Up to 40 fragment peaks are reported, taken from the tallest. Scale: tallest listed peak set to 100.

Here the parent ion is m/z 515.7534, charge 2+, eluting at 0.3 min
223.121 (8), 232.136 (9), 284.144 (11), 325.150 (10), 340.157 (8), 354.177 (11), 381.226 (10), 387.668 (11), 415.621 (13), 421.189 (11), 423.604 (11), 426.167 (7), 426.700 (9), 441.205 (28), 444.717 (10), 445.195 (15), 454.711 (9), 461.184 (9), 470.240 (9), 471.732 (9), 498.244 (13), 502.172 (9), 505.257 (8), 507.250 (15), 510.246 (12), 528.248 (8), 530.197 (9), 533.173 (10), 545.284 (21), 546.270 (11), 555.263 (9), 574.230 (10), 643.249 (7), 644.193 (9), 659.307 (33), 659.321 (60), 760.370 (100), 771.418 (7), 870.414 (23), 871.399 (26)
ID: AAQTNGQQGR
Confidence: 0.90
Modifications: none
Molecular formula: C39H67N17O16
Monoisotopic mass: 1029.4952 Da
Bond coverage: 4 of 9
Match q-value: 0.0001
Measured neutral mass: 1029.492 Da
Residues the ladder does not order: G6-R10
Ions assigned:
* 545.284 = y5
* 659.321 = y6
* 760.370 = y7
* 444.717 = y8^2
* 528.248 = y5-NH3
* 870.414 = y8-H2O
* 871.399 = y8-NH3
* 471.732 = y9-NH3^2
* 354.177 = b4-H2O
* 507.250 = p-NH3^2

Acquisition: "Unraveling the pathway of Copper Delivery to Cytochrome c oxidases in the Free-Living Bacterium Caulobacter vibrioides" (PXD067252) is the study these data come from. The sample material stems from Caulobacter vibrioides NA1000. Protease for the digest: trypsin. Instrument: timsTOF Pro.